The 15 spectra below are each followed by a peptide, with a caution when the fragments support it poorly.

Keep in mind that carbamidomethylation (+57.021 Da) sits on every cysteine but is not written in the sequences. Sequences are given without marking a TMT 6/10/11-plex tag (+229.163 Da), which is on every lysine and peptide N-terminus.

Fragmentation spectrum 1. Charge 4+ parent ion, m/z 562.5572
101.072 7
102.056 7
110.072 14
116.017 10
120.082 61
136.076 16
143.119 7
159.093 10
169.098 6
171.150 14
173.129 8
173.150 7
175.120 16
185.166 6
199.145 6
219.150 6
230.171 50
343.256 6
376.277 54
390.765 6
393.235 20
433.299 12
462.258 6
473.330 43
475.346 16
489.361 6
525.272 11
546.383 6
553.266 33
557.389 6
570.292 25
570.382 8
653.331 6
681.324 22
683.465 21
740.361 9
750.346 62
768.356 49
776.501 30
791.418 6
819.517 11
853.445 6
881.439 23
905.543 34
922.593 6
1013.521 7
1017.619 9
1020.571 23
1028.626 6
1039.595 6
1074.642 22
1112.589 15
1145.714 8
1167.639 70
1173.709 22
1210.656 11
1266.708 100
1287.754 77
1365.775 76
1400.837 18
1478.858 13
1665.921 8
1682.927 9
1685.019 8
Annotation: 376.277 [y(1)] | 473.330 [y(2)] | 776.501 [y(4)] | 905.543 [y(5)] | 1020.571 [y(6)] | 1167.639 [y(7)] | 1266.708 [y(8)] | 1365.775 [y(9)] | 1478.858 [y(10)] | 393.235 [b(1)] | 553.266 [b(2)] | 681.324 [b(3)] | 768.356 [b(4)] | 881.439 [b(5)] | 750.346 [b(4)-H2O] | 525.272 [a(2)] | 653.331 [a(3)] | 740.361 [a(4)] | 853.445 [a(5)] | 171.150 [internal-VV-CO] | 199.145 [internal-VV] | 101.072 [Q immonium] | 102.056 [E immonium] | 120.082 [F immonium] | 136.076 [Y immonium] | 230.171 [intact tag]
Suggested sequence: YCQSLVVFDEFRPK with an M+1 precursor
Est. probability: 0.99

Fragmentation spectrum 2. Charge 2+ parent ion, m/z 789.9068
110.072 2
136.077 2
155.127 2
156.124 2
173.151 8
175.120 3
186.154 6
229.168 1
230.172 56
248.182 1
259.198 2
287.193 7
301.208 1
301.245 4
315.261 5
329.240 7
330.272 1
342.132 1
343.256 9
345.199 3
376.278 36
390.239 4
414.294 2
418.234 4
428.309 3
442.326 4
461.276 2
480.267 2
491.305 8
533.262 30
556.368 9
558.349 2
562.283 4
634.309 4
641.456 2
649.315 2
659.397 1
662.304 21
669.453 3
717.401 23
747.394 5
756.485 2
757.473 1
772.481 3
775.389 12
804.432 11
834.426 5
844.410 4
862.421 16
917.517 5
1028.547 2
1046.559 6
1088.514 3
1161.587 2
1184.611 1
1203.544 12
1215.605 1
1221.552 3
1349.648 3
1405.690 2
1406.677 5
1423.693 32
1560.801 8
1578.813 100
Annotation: 376.278 [y(1)] | 491.305 [y(2)] | 717.401 [y(4)] | 804.432 [y(5)] | 917.517 [y(6)] | 1046.559 [y(7)] | 1161.587 [y(8)] | 287.193 [b(1)] | 418.234 [b(2)] | 533.262 [b(3)] | 662.304 [b(4)] | 775.389 [b(5)] | 862.421 [b(6)] | 1088.514 [b(8)] | 1203.544 [b(9)] | 1028.547 [y(7)-H2O] | 844.410 [b(6)-H2O] | 259.198 [a(1)] | 390.239 [a(2)] | 634.309 [a(4)] | 747.394 [a(5)] | 834.426 [a(6)] | 1578.813 [p] | 342.132 [internal-PED] | 230.172 [intact tag]
Suggested sequence: GMDELSPEDK
Est. probability: 0.99

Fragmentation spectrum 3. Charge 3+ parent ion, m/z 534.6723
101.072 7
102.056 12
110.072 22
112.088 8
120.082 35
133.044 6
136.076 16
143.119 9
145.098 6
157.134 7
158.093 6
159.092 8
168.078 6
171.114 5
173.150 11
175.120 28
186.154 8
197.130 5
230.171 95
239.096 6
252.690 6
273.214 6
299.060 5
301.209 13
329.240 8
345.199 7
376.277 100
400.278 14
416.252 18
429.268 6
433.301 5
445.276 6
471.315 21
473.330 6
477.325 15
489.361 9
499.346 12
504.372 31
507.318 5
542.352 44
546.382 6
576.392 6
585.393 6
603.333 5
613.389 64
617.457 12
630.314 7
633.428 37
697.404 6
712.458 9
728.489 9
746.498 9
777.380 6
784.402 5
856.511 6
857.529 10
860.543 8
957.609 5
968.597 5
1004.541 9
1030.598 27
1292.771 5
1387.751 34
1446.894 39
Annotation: no assignments
Suggested sequence: no confident match

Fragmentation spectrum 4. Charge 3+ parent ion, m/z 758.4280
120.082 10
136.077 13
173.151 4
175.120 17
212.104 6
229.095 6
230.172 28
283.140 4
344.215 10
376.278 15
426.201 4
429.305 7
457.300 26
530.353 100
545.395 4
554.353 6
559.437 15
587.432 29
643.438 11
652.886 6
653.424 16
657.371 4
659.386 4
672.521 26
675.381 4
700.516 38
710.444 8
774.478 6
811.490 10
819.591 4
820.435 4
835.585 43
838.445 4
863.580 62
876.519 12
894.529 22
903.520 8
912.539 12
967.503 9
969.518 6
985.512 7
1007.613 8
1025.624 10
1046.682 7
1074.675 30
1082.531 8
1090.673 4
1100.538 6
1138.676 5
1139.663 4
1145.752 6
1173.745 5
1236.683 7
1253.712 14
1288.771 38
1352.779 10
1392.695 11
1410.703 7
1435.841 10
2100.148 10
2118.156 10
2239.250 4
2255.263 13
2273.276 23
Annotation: no assignments
Suggested sequence: not identified

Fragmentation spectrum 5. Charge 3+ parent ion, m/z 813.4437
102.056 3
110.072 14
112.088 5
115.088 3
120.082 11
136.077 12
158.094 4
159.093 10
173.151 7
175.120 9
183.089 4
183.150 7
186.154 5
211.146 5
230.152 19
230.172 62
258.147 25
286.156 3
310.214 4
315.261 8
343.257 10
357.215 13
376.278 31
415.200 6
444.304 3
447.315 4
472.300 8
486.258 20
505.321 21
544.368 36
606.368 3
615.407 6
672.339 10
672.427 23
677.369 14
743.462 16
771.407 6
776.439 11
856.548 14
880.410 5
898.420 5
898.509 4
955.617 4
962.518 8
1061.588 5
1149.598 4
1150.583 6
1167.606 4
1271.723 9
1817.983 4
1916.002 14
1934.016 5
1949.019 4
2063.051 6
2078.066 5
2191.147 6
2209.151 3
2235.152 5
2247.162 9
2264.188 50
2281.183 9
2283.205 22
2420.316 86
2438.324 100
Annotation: no assignments
Suggested sequence: no confident match

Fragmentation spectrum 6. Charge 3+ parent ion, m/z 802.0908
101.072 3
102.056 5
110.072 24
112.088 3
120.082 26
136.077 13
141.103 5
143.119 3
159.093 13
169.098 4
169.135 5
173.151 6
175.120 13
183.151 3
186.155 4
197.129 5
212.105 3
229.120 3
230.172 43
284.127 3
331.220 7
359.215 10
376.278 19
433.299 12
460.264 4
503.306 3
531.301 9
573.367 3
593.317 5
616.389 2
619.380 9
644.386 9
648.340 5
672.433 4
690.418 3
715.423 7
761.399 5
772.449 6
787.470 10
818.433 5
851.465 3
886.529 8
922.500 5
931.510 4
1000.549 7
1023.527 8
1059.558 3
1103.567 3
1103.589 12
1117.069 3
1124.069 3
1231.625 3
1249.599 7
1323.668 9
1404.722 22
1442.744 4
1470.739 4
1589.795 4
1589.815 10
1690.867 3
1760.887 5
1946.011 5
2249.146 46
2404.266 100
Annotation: 376.278 [y(1)] | 433.299 [y(2)] | 619.380 [y(3)] | 690.418 [y(4)] | 787.470 [y(5)] | 1404.722 [y(10)] | 1760.887 [y(14)] | 1023.527 [y(17) 2+] | 359.215 [b(1)] | 460.264 [b(2)] | 531.301 [b(3)] | 644.386 [b(4)] | 715.423 [b(5)] | 772.449 [b(6)] | 1000.549 [b(8)] | 1323.668 [b(11)] | 1470.739 [b(12)] | 331.220 [a(1)] | 503.306 [a(3)] | 616.389 [a(4)] | 1442.744 [a(12)] | 2404.266 [p] | 102.056 [E immonium] | 120.082 [F immonium] | 159.093 [W immonium] | 230.172 [intact tag]
Suggested sequence: ETALAGIDATEFFPAWGK + a sodium ion in place of a proton (+21.982 Da) (site open)
Est. probability: 0.90

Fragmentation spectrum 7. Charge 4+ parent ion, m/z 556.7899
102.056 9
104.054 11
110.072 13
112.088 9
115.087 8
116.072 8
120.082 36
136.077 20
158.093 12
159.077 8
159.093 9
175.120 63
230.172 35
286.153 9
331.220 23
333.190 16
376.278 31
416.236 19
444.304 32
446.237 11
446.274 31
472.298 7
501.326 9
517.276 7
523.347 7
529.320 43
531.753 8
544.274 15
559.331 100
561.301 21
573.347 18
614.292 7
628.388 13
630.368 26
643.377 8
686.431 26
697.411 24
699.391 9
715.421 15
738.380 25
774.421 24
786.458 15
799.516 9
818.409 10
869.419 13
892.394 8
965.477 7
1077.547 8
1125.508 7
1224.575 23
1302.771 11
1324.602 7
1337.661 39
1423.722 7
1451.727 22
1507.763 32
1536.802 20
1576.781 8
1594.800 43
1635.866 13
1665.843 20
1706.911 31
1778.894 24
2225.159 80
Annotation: no assignments
Suggested sequence: no reliable match

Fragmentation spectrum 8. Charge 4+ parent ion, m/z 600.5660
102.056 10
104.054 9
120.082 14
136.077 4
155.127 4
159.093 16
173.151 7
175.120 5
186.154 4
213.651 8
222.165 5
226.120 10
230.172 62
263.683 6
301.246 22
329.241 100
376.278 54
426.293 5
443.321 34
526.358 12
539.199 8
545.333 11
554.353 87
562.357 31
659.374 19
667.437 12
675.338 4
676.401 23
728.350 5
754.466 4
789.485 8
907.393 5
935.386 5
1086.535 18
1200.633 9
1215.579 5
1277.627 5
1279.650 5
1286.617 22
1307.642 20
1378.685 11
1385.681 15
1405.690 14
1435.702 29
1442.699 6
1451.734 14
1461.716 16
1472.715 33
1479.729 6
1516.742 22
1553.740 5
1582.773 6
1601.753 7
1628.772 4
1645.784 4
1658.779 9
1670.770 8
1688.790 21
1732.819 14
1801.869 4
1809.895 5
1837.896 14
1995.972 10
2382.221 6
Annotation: 376.278 [y(1)] | 562.357 [y(2)] | 676.401 [y(3)] | 789.485 [y(4)] | 1516.742 [y(11)] | 1645.784 [y(12)] | 1732.819 [y(13)] | 329.241 [b(1)] | 426.293 [b(2)] | 554.353 [b(3)] | 667.437 [b(4)] | 754.466 [b(5)] | 1307.642 [b(10)] | 1378.685 [b(11)] | 1479.729 [b(12)] | 1837.896 [b(15)] | 545.333 [y(2)-NH3] | 659.374 [y(3)-NH3] | 1628.772 [y(12)-NH3] | 1461.716 [b(12)-H2O] | 301.246 [a(1)] | 526.358 [a(3)] | 1279.650 [a(10)] | 1451.734 [a(12)] | 1809.895 [a(15)] | 226.120 [internal-PQ] | 102.056 [E immonium] | 104.054 [M immonium] | 159.093 [W immonium] | 230.172 [intact tag]
Suggested sequence: VPQLSESVAEATMLNWK + a potassium ion in place of a proton (+37.956 Da) (site open)
Est. probability: 0.90

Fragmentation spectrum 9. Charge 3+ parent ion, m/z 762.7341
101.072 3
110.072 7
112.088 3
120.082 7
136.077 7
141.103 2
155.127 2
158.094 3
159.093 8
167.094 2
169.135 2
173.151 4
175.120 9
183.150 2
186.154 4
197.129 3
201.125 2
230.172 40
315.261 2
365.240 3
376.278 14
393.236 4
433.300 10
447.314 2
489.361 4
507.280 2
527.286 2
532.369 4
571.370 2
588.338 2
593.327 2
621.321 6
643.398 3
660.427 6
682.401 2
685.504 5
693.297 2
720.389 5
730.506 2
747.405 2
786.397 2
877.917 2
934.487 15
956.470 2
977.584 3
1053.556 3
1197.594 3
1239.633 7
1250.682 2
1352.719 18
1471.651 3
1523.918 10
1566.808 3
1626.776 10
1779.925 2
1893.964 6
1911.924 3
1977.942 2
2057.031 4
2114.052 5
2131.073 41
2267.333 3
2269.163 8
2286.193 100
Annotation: 376.278 [y(1)] | 433.300 [y(2)] | 532.369 [y(3)] | 660.427 [y(4)] | 1053.556 [y(9)] | 527.286 [y(9) 2+] | 1239.633 [y(10)] | 1352.719 [y(11)] | 1566.808 [y(13)] | 1779.925 [y(15)] | 1893.964 [y(16)] | 393.236 [b(1)] | 507.280 [b(2)] | 621.321 [b(3)] | 720.389 [b(4)] | 934.487 [b(6)] | 1626.776 [b(13)] | 643.398 [y(4)-NH3] | 365.240 [a(1)] | 593.327 [a(3)] | 2286.193 [p] | 101.072 [Q immonium] | 136.077 [Y immonium] | 159.093 [W immonium] | 230.172 [intact tag]
Suggested sequence: YNNVVDIWGAAGDQVGK + a sodium ion in place of a proton (+21.982 Da) (site open)
Est. probability: 0.90

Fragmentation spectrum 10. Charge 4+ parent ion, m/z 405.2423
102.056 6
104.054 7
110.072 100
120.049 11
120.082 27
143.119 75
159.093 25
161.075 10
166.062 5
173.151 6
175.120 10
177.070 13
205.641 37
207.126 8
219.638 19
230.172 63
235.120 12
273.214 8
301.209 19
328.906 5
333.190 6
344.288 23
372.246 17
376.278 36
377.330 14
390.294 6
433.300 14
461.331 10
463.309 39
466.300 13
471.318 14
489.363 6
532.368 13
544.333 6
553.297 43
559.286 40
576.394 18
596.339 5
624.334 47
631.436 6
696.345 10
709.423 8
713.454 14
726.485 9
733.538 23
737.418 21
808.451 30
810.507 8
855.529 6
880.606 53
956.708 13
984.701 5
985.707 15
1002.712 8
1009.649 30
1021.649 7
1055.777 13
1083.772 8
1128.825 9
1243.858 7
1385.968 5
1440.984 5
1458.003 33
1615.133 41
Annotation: 376.278 [y(1)] | 463.309 [y(2)] | 576.394 [y(3)] | 713.454 [y(4)] | 810.507 [y(5)] | 301.209 [b(1)] | 219.638 [b(2) 2+] | 553.297 [b(3)] | 624.334 [b(4)] | 737.418 [b(5)] | 808.451 [b(6)] | 273.214 [a(1)] | 596.339 [a(4)] | 709.423 [a(5)] | 110.072 [H immonium] | 230.172 [intact tag]
Suggested sequence: AHDALAPHISK
Est. probability: 0.99

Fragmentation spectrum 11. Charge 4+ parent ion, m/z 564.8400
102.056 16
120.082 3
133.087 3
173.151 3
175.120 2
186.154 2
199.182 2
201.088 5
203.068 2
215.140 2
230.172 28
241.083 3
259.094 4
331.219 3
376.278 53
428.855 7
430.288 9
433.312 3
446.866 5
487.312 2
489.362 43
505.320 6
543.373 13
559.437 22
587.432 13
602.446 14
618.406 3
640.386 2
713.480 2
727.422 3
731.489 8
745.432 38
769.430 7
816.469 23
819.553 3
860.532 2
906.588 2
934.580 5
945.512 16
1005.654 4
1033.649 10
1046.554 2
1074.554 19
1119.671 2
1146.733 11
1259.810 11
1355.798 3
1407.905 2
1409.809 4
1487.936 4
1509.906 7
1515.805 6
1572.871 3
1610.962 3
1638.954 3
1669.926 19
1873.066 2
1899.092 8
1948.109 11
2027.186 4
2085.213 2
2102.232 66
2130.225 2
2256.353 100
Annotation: 376.278 [y(1)] | 505.320 [y(2)] | 618.406 [y(3)] | 769.430 [y(4)] | 1409.809 [y(10)] | 1572.871 [y(11)] | 1669.926 [y(12)] | 587.432 [b(1)] | 934.580 [b(4)] | 1033.649 [b(5)] | 1146.733 [b(6)] | 1259.810 [b(7)] | 1487.936 [b(9)] | 1638.954 [b(10)] | 487.312 [y(2)-H2O] | 559.437 [a(1)] | 819.553 [a(3)] | 906.588 [a(4)] | 1005.654 [a(5)] | 1610.962 [a(10)] | 2256.353 [p] | 102.056 [E immonium] | 230.172 [intact tag]
Suggested sequence: KPYSVILLDEIEK with a sodium ion in place of a proton (+21.982 Da) (unlocalised)
Est. probability: 0.90

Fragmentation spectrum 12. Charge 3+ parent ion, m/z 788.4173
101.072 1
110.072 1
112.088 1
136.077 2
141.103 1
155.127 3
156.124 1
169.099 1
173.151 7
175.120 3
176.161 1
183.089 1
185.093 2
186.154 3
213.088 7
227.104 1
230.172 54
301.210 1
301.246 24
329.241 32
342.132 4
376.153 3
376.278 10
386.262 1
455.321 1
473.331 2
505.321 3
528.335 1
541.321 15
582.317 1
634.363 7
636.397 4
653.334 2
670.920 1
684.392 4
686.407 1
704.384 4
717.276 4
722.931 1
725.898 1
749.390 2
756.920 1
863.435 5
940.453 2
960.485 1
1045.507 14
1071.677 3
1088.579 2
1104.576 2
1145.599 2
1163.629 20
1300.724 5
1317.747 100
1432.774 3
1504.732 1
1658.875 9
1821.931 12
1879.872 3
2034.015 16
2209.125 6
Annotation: 376.278 [y(1)] | 505.321 [y(2)] | 634.363 [y(3)] | 749.390 [y(4)] | 863.435 [y(5)] | 1317.747 [y(7)] | 1432.774 [y(8)] | 1658.875 [y(10)] | 1821.931 [y(11)] | 2034.015 [y(13)] | 329.241 [b(1)] | 541.321 [b(3)] | 704.384 [b(4)] | 1045.507 [b(7)] | 1300.724 [y(7)-NH3] | 301.246 [a(1)] | 185.093 [internal-PD-CO] | 213.088 [internal-PD] | 227.104 [internal-PE] | 342.132 [internal-PED] | 376.153 [internal-PDY] | 455.321 [internal-PK] | 684.392 [internal-DPKN] | 717.276 [internal-PDYPED] | 136.077 [Y immonium] | 230.172 [intact tag]
Suggested sequence: VPDYPEDPKNDEEK with an M+1 precursor
Est. probability: 0.99

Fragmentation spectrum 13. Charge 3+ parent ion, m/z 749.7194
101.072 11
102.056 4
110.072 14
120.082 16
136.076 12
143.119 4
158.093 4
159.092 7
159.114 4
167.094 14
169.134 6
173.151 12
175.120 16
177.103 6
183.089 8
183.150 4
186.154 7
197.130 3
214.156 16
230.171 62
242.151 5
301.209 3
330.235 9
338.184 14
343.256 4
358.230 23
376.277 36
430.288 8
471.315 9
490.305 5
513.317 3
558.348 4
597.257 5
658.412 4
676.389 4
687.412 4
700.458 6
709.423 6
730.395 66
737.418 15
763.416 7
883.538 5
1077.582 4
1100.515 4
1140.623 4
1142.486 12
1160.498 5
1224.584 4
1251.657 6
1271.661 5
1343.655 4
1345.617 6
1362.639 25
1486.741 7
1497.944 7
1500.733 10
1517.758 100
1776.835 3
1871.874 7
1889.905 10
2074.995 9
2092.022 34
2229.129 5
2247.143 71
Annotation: no assignments
Suggested sequence: none found

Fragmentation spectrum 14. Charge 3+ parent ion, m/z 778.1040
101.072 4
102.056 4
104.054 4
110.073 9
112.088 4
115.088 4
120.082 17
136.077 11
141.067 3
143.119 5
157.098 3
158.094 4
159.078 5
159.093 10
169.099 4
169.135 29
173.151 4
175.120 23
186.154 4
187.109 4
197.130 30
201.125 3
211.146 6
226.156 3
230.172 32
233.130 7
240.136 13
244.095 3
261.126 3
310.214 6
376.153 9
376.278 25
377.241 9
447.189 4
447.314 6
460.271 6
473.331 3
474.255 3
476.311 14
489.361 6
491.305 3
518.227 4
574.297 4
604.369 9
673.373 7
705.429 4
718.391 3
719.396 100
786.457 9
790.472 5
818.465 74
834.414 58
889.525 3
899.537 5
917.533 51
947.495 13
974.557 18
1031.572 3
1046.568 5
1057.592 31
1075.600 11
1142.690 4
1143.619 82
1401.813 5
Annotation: 175.120 [y(1)] | 574.297 [y(6)] | 834.414 [y(8)] | 947.495 [y(9)] | 474.255 [y(9) 2+] | 1046.568 [y(10)] | 1143.619 [y(11)] | 377.241 [b(1)] | 476.311 [b(2)] | 604.369 [b(3)] | 719.396 [b(4)] | 818.465 [b(5)] | 917.533 [b(6)] | 974.557 [b(7)] | 1075.600 [b(8)] | 158.094 [y(1)-NH3] | 1057.592 [b(8)-H2O] | 790.472 [a(5)] | 141.067 [internal-GT-H2O] | 157.098 [internal-VG] | 159.078 [internal-GT] | 169.135 [internal-PV-CO] | 197.130 [internal-PV] | 211.146 [internal-LP] | 233.130 [internal-PY-CO] | 244.095 [internal-QD] | 261.126 [internal-PY] | 310.214 [internal-LPV] | 376.153 [internal-PYD] | 447.189 [internal-PYDA] | 518.227 [internal-PYDAA] | 101.072 [Q immonium] | 112.088 [R-NH3 immonium] | 120.082 [F immonium] | 136.077 [Y immonium] | 230.172 [intact tag]
Suggested sequence: FVQDVVGTLPVLPYDAAAAR with an M+1 precursor
Est. probability: 0.99

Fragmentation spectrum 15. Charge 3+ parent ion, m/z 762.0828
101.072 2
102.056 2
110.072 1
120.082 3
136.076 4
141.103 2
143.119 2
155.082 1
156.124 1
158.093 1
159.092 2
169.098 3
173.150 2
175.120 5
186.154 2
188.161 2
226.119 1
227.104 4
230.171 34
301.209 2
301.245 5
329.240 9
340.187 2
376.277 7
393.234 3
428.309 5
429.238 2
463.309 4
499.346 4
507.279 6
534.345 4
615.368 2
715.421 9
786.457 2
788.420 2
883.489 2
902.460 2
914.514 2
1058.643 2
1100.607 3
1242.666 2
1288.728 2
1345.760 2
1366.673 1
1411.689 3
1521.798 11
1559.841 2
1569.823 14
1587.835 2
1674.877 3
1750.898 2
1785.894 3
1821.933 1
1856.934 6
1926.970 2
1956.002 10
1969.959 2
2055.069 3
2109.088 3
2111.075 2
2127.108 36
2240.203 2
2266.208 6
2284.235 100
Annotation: no assignments
Suggested sequence: unknown

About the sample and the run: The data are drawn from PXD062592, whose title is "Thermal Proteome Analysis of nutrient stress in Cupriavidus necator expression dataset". Organism of origin: Cupriavidus necator H16. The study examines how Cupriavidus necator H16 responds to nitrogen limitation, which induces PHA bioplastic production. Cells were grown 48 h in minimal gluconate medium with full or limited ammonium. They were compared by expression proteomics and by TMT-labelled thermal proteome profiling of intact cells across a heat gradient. Proteolytic enzyme: trypsin. Spectra were acquired on Q Exactive. Fragment peaks have been charge-reduced to 1+ wherever their charge could be determined.